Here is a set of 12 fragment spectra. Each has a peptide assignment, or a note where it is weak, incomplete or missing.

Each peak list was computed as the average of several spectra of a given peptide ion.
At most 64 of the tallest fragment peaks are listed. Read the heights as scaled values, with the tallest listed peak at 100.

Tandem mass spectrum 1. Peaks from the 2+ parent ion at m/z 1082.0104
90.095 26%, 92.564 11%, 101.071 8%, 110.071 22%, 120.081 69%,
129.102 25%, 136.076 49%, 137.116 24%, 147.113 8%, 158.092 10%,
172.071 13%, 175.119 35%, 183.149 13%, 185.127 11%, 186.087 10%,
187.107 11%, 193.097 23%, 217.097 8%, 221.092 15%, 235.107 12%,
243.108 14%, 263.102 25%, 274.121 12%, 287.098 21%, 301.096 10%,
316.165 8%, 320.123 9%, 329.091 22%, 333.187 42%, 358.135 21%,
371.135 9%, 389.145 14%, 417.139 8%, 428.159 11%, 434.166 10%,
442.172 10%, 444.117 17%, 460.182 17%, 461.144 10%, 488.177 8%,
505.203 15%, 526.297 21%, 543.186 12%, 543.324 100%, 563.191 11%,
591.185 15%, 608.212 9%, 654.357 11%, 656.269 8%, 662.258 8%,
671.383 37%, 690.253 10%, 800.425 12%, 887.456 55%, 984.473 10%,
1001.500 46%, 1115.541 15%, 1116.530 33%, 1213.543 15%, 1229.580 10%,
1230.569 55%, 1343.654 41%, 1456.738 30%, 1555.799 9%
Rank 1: FDGNACVLLNN[Deamidated]NSEQPIGTR, probability 75%; alternatively FDGNACVLLN[Deamidated]NNSEQPIGTR, probability 20%
The doubt is over which residue is modified.
Identified fragments, assuming the first: 543.32 y5+ | 120.08 imm F | 1230.57 y11+ | 887.46 y8+ | 1001.50 y9+ | 333.19 y3+ | 1343.65 y12+ | 671.38 y6+ | 175.12 y1+ | 1116.53 y10+ | 1456.74 y13+ | 263.10 b2+ | 287.10 internal DGN | 526.30 y5-NH3+ | 358.14 internal DGNA | 1213.54 y11-NH3+ | 505.20 b5+ | 591.19 b6-NH3+ | 243.11 internal GNA | 172.07 internal GN | 235.11 a2+ | 800.43 y7+ | 274.12 internal ACV | 654.36 y6-NH3+ | 434.17 b4+ | 186.09 internal NA | 984.47 y9-NH3+ | 690.25 b7-NH3+ | 158.09 y1-NH3+ | 320.12 b3+ | 1555.80 y14+ | 608.21 b6+ | 101.07 imm Q | 488.18 b5-NH3+ | 316.17 y3-NH3+ | 417.14 b4-NH3+

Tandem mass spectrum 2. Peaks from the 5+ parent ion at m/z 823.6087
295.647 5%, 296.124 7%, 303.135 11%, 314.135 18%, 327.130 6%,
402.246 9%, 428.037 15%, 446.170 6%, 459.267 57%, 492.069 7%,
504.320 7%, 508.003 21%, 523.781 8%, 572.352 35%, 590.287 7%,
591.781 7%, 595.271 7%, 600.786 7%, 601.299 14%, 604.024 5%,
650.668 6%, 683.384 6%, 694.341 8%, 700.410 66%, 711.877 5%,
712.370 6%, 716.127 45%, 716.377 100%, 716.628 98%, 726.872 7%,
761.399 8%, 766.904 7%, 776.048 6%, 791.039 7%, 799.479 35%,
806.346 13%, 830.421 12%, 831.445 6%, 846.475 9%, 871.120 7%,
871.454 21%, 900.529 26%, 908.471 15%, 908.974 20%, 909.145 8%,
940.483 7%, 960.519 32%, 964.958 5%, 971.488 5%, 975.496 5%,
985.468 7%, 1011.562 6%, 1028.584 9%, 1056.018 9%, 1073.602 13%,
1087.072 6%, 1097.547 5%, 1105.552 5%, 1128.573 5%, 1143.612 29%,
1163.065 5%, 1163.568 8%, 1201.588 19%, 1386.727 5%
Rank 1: ETTPTTVN[Deamidated]GGTVHFKGEVVNAAC[Carbamidomethyl]AVDAGSVDQTVQLGQVR, probability 50%; alternatively ETTPTTVNGGTVHFKGEVVN[Deamidated]AAC[Carbamidomethyl]AVDAGSVDQTVQLGQVR, probability 10%; alternatively another sequence or form, probability 40%
The doubt is over which residue is modified.
Identified fragments, assuming the first: 700.41 y6+ | 459.27 y4+ | 572.35 y5+ | 799.48 y7+ | 1143.61 y10+ | 900.53 y8+ | 314.14 b3-H2O+ | 402.25 y3+ | 1028.58 y9+ | 1011.56 y9-NH3+ | 683.38 y6-NH3+ | 446.17 internal C[Carbamidomethyl]AVD | 1097.55 b22-H2O++ | 1386.73 y13+

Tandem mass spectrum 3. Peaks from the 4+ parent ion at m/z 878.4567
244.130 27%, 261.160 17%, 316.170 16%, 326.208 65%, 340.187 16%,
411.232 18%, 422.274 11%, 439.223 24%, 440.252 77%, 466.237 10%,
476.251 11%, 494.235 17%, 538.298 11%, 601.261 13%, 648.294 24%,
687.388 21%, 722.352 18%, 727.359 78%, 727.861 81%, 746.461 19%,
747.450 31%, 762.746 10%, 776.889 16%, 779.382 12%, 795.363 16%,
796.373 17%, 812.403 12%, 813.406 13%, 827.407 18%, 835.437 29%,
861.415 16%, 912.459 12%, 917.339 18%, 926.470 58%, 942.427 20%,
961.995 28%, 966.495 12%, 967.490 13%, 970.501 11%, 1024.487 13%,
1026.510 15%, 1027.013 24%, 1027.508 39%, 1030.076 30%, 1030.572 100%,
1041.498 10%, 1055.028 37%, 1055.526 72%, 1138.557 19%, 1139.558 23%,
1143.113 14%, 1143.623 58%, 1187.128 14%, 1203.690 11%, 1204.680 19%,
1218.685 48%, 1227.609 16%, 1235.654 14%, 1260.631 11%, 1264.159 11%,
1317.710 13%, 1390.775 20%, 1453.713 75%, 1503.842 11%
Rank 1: FLNTLYTMGPSPEPNMTILWSEKLPLN[Deamidated]FKK, probability 90%
Elemental formula: C164H252N36O45S2; Monoisotopic mass: 3509.7979 Da
Identified fragments: 1030.57 y17++ | 1143.62 y19++ | 747.45 y6+ | 835.44 b7-H2O+ | 1139.56 b10+ iso1 | 687.39 y17+++ | 1390.78 y11+ | 1138.56 b10+ | 1204.68 y10+ | 261.16 b2+ | 1235.65 y21++ | 1187.13 y20++ | 1024.49 b9-NH3+ | 967.49 b8-H2O+ iso1 | 966.50 b8-H2O+ | 422.27 y3+ | 1503.84 y12+ | 476.25 b4+ | 1264.16 y22++ | 1041.50 b9+ | 762.75 y19+++

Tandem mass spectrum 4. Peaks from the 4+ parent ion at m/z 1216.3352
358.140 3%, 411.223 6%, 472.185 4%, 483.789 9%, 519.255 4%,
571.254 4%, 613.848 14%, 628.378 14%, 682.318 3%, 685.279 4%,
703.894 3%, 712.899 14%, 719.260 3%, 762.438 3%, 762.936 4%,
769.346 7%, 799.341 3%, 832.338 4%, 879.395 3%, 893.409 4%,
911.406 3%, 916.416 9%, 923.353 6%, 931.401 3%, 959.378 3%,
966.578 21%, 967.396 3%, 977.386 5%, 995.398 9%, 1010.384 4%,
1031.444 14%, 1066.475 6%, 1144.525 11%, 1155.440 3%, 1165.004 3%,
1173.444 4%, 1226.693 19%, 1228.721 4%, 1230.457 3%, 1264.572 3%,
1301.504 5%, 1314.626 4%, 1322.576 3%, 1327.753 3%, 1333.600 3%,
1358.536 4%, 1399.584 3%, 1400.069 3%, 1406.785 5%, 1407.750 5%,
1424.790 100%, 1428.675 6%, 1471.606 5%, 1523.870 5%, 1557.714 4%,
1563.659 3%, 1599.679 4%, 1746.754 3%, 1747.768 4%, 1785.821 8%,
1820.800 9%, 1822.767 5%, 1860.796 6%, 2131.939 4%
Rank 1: FMSTAM[Oxidation]FYPC[Carbamidomethyl]NYGYIN[Deamidated]HTLSLDGDPVDVLVPTPYPLQPGSVIR, probability 45%; alternatively FM[Oxidation]STAMFYPC[Carbamidomethyl]N[Deamidated]YGYINHTLSLDGDPVDVLVPTPYPLQPGSVIR, probability 20%; alternatively FM[Oxidation]STAMFYPC[Carbamidomethyl]NYGYIN[Deamidated]HTLSLDGDPVDVLVPTPYPLQPGSVIR, probability 20%
The doubt is over which residue is modified.
Identified fragments, assuming the first: 1424.79 y13+ | 966.58 y9+ | 1226.69 y11+ | 712.90 y13++ | 613.85 y11++ | 628.38 y6+ | 483.79 y9++ | 995.40 b8+ | 411.22 internal PVDV | 1406.79 y13-H2O+ | 1523.87 y14+ | 977.39 b8-H2O+ | 1407.75 y13-NH3+ | 832.34 b7+ | 762.94 y14++ iso1 | 685.28 b6+ | 1399.58 b24-H2O++ | 703.89 y13-H2O++ | 1322.58 b22++ | 1165.00 b19++ | 931.40 b8-CH4SO+ | 1400.07 b24-NH3++ | 967.40 a8+ | 762.44 y14++ | 1327.75 y12+

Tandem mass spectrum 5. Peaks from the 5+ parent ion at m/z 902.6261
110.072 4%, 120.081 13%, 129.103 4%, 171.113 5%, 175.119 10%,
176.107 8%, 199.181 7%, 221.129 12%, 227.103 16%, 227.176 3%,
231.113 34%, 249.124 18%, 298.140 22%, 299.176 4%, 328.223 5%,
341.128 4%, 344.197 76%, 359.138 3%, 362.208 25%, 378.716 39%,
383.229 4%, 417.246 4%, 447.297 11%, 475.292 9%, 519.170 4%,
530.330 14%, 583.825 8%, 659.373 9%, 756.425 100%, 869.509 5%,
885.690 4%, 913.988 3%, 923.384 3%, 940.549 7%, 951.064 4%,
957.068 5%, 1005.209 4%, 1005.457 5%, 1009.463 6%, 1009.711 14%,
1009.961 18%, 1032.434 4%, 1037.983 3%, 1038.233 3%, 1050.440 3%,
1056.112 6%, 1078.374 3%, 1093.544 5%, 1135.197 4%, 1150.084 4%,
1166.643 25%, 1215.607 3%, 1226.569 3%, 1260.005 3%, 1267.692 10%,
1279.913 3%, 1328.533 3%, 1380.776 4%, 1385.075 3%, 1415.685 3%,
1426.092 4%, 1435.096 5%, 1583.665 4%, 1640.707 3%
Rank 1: FTLLPTC[Carbamidomethyl]C[Carbamidomethyl]LGNC[Carbamidomethyl]DKGPNMMIDEDTHAHLTPEAIPELLER, probability 90%
Elemental formula: C192H306N52O63S5; Monoisotopic mass: 4508.0943 Da
Identified fragments: 756.43 y6+ | 344.20 b3-H2O+ | 378.72 y6++ | 231.11 b2-H2O+ | 1166.64 y10+ | 362.21 b3+ | 298.14 internal PEA | 249.12 b2+ | 227.10 internal PE | 530.33 y4+ | 120.08 imm F | 221.13 a2+ | 447.30 a4+ | 1267.69 y11+ | 175.12 y1+ | 659.37 y5+ | 475.29 b4+ | 583.83 y10++ | 940.55 y8+ | 199.18 internal LL-CO | 171.11 internal LG | 1093.54 y19++ | 328.22 internal TLL | 869.51 y7+ | 110.07 imm H | 1150.08 y20++ | 417.25 y3+ | 1380.78 y12+ | 341.13 internal PTC[Carbamidomethyl]-H2O | 519.17 internal PTC[Carbamidomethyl]C[Carbamidomethyl] | 1135.20 y30+++ | 359.14 internal PTC[Carbamidomethyl] | 913.99 y16++ | 1215.61 y21++ | 227.18 internal LL

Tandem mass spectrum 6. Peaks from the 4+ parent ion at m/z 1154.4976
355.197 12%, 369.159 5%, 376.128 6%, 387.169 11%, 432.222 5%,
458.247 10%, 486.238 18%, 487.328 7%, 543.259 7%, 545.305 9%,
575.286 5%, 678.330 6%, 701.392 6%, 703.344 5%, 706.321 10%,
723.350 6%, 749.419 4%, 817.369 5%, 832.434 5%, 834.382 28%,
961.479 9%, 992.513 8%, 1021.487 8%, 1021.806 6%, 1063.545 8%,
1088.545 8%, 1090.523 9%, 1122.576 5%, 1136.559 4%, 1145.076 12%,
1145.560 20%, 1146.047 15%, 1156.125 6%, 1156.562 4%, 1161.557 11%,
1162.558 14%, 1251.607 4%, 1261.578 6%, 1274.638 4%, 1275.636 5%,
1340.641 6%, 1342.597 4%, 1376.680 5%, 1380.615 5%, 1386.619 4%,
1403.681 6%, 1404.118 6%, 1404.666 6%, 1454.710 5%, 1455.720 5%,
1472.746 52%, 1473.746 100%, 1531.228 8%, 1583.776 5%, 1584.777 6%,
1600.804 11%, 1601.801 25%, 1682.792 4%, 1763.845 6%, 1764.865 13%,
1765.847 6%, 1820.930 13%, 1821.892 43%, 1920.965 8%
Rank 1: GGNM[Oxidation]VDQDWMDSSN[Deamidated]PGTWTDESRHPDTQLNYANEFDLNIK, probability 60%; alternatively GGNMVDQDWM[Oxidation]DSSN[Deamidated]PGTWTDESRHPDTQLNYANEFDLNIK, probability 15%; alternatively GGN[Deamidated]M[Oxidation]VDQDWMDSSNPGTWTDESRHPDTQLNYANEFDLNIK, probability 10%; alternatively another sequence or form, probability 15%
The doubt is over which residue is modified.
Identified fragments, assuming the first: 1473.75 y25-H2O++ | 1531.23 y26++ | 992.51 y8+ | 1088.55 y28+++ | 1063.55 y9+ | 487.33 y4+ | 376.13 b4+ | 1261.58 y32+++ | 1340.64 y11+ | 1403.68 y23++ | 1251.61 y21-NH3++ | 1342.60 y34+++ | 1682.79 y14+ | 749.42 y6+

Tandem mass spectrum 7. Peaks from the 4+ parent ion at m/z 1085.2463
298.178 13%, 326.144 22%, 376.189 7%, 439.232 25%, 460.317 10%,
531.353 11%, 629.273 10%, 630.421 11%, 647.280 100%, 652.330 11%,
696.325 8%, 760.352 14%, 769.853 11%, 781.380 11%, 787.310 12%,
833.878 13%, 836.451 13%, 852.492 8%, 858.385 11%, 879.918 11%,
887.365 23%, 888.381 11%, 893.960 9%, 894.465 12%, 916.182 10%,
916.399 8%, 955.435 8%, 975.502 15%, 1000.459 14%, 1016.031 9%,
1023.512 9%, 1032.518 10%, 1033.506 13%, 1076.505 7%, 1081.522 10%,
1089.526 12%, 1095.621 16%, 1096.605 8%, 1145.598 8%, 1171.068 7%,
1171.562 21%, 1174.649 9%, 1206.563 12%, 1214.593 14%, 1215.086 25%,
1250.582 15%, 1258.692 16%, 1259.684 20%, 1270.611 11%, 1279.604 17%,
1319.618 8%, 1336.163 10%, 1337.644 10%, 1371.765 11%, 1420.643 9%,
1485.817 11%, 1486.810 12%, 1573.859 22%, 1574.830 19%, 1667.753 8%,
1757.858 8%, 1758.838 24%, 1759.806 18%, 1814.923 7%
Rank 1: FDGN[Deamidated]TDHVPPGLSAEELESYNDYDNAN[Deamidated]LYNDHVVASLIK, probability 45%; alternatively FDGN[Deamidated]TDHVPPGLSAEELESYNDYDN[Deamidated]ANLYNDHVVASLIK, probability 35%; alternatively another sequence or form, probability 20%
The doubt is over which residue is modified.
Identified fragments, assuming the first: 1215.09 y21++ | 887.37 b8+ | 1171.56 y20++ | 1259.68 y11+ iso1 | 1279.60 y22++ | 1258.69 y11+ | 1095.62 y10+ | 975.50 y17++ | 836.45 y15++ | 894.47 y16++ iso1 | 1206.56 y21-NH3++ | 1486.81 y13+ | 1371.77 y12+ | 781.38 y20+++ | 888.38 b8+ iso1 | 531.35 y5+ | 1270.61 y22-H2O++ | 769.85 b15++ | 630.42 y6+ | 1081.52 y19-NH3++ | 1336.16 y23++ | 460.32 y4+ | 893.96 y16++ | 696.33 b14-H2O++ | 955.44 b18++ | 1667.75 b16+

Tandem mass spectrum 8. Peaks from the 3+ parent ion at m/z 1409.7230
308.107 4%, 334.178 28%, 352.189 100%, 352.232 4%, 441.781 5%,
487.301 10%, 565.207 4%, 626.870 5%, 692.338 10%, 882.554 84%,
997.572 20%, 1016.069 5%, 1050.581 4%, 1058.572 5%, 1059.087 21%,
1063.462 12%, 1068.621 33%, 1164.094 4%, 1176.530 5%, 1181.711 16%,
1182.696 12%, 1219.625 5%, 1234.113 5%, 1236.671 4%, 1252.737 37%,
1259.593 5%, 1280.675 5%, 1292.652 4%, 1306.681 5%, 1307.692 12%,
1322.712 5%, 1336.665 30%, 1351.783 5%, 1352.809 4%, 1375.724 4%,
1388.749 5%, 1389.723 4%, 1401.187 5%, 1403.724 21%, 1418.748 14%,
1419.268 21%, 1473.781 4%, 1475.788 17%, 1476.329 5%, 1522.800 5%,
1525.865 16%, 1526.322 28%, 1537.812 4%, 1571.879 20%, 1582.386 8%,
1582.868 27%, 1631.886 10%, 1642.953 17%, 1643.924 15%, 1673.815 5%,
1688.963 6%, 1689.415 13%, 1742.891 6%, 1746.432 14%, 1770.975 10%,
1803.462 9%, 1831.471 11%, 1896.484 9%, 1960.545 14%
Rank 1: FC[Carbamidomethyl]GAEGLN[Deamidated]NVITLSTFRN[Deamidated]AEFLQAYGVAIADGPLKGLAAR, probability 95%
Elemental formula: C189H296N50O58S; Monoisotopic mass: 4226.1470 Da
Identified fragments: 882.55 y9+ | 1252.74 y13+ | 1068.62 y11+ | 1526.32 y29++ | 1582.87 y30++ | 1403.72 precursor-H2O+++ | 1419.27 y27++ | 997.57 y10+ | 1571.88 y16+ | 1475.79 y28++ | 1642.95 y17+ | 1181.71 y12+ | 1960.55 y38++ | 1689.42 y32++ | 1063.46 b10+ | 1182.70 y12+ iso1 | 487.30 y5+ | 1770.98 y18+ | 1803.46 y34++ | 1896.48 y36++ | 441.78 y9++ | 1401.19 b25-H2O++ | 1016.07 y20++ | 1351.78 y14+ | 626.87 y13++ | 1176.53 b11+ | 1259.59 b12-H2O+ | 1375.72 y26++ | 308.11 b2+ | 1050.58 y11-H2O+ | 565.21 b5+

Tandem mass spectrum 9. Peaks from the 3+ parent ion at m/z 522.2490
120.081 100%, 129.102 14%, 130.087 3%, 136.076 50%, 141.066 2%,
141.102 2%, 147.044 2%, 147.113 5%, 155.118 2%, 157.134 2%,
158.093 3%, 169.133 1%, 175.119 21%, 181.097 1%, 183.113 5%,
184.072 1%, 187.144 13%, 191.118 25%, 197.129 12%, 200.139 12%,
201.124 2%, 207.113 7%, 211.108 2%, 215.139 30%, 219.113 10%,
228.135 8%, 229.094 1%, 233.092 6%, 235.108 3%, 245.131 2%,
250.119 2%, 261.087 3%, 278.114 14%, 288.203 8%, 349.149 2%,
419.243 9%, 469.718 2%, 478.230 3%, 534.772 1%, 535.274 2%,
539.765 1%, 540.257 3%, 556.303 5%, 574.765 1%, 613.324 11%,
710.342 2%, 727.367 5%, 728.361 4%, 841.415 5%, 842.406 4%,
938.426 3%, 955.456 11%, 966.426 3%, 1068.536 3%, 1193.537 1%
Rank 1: FAYN[Deamidated]INNNGHMLR, probability 99%
Elemental formula: C68H101N21O20S; Monoisotopic mass: 1563.7252 Da
Identified fragments: 120.08 imm F | 136.08 imm Y | 191.12 a2+ | 175.12 y1+ | 200.14 internal IN-CO | 955.46 y8+ | 613.32 y5+ | 219.11 b2+ | 419.24 y3+ | 228.14 internal IN | 288.20 y2+ | 207.11 internal AY-CO | 841.42 y7+ | 727.37 y6+ | 556.30 y4+ | 842.41 y7+ iso1 | 728.36 y6+ iso1 | 938.43 y8-NH3+ | 235.11 internal AY | 1068.54 y9+ | 478.23 y8++ | 158.09 y1-NH3+ | 710.34 y6-NH3+ | 245.13 internal ML | 469.72 y8-NH3++ | 534.77 y9++ | 229.09 internal NN

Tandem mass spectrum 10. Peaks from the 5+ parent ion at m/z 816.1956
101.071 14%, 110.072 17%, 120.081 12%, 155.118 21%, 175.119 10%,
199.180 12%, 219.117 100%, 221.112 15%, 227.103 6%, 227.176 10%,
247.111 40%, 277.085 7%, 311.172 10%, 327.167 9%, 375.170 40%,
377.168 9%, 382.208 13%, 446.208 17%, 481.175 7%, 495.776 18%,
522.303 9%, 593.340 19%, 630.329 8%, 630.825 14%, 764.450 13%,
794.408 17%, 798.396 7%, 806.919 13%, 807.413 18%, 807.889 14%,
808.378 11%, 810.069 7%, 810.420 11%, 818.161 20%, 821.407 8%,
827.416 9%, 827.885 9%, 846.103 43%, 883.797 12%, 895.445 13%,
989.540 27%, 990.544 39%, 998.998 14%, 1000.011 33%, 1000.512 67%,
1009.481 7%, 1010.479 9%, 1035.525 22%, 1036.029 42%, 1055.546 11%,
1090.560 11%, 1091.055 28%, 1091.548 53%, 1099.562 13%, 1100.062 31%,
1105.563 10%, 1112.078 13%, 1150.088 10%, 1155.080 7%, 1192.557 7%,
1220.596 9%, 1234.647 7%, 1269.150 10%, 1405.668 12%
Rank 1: GFM[Oxidation]EVETPM[Oxidation]MQVIPGGAAARPFITHHNALDLDM[Oxidation]YLR, probability 25%; alternatively GFM[Oxidation]EVETPMM[Oxidation]QVIPGGAAARPFITHHNALDLDM[Oxidation]YLR, probability 25%; alternatively another sequence or form, probability 50%
The doubt is over which residue is modified.
Identified fragments, assuming the first: 1091.55 y18-NH3++ | 1100.06 y18++ | 1091.06 y18-H2O++ | 110.07 imm H | 101.07 imm Q | 807.89 y13++ | 120.08 imm F | 808.38 y6-H2O+ | 1055.55 y17-H2O++ | 175.12 y1+ | 481.18 b4+

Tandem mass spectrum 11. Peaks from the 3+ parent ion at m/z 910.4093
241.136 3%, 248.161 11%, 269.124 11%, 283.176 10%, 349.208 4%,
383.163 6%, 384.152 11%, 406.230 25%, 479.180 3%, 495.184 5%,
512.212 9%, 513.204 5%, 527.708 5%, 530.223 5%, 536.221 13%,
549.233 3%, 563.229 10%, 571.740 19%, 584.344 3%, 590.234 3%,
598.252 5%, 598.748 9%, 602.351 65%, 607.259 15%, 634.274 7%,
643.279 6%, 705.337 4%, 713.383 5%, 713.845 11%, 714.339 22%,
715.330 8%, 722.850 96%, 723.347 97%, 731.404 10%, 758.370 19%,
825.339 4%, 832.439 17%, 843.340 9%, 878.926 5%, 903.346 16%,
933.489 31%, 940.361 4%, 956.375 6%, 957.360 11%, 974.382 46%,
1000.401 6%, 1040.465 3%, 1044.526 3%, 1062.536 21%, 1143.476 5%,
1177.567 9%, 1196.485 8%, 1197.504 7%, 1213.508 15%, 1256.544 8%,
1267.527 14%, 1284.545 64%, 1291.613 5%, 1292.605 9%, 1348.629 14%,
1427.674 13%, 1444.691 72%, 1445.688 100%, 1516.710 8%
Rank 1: GDDNKNSGDAPAAAPGNN[Deamidated]ETTEPVGTTK, probability 90%; alternatively GDDNKNSGDAPAAAPGN[Deamidated]NETTEPVGTTK, probability 5%
The doubt is over which residue is modified.
Elemental formula: C109H173N33O49; Monoisotopic mass: 2728.2060 Da
Identified fragments, assuming the first: 1445.69 y14+ | 723.35 y14++ | 602.35 y6+ | 1284.55 b14+ | 974.38 b10+ | 933.49 y9+ | 406.23 y4+ | 1062.54 y10+ | 571.74 b12++ | 832.44 y8+ | 903.35 b9+ | 607.26 b13++ | 1213.51 b13+ | 1267.53 b14-NH3+ | 1348.63 y13+ | 1427.67 y14-H2O+ | 536.22 b11++ | 269.12 internal PGN | 384.15 internal PGNN[Deamidated] | 248.16 y2+ | 957.36 b10-NH3+ | 563.23 b12-NH3++ | 731.40 y7+ | 1177.57 y11+ | 598.75 b13-NH3++ | 512.21 b5-H2O+ | 1196.49 b13-NH3+ | 1256.54 a14+ | 1516.71 y15+ | 1197.50 b13-NH3+ iso1 | 956.38 b10-H2O+ | 527.71 b11-NH3++ | 713.38 y7-H2O+ | 1291.61 y12+ | 598.25 b13-H2O++ | 530.22 b5+ | 825.34 b18-H2O++ | 349.21 y3+ | 1044.53 y10-H2O+ | 584.34 y6-H2O+ | 479.18 b10-NH3++

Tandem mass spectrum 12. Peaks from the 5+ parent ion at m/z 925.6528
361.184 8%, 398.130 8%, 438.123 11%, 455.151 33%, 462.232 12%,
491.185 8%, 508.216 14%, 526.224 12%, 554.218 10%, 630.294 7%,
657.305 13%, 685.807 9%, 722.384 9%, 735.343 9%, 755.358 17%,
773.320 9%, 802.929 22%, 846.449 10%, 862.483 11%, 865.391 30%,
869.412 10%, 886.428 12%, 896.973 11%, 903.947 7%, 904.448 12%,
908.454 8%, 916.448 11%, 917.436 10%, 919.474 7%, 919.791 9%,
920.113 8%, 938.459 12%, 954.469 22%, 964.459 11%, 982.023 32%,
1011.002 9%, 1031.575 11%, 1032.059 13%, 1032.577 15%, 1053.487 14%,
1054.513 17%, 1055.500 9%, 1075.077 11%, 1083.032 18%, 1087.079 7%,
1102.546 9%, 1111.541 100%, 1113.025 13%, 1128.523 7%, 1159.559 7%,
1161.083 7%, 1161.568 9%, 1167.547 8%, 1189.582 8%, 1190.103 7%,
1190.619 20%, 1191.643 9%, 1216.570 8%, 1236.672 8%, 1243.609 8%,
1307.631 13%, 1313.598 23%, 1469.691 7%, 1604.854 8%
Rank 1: EVC[Carbamidomethyl]EVVHQFGGQVYLDGANM[Oxidation]NAQVGITSPGFIGADVSHLNLHK, probability 60%; alternatively another sequence or form, probability 40%
Identified fragments: 982.02 y19++ | 802.93 y15++ | 1190.62 y11+ | 896.97 y17++ | 1031.58 y20++ | 846.45 y16++ | 685.81 b12++ | 735.34 b13++ | 1604.85 y15+ | 1167.55 b10-H2O+ | 1087.08 y21-NH3++ | 1469.69 b13+ | 1128.52 b9+

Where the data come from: organism=Escherichia coli. Fragmentation used: HCD.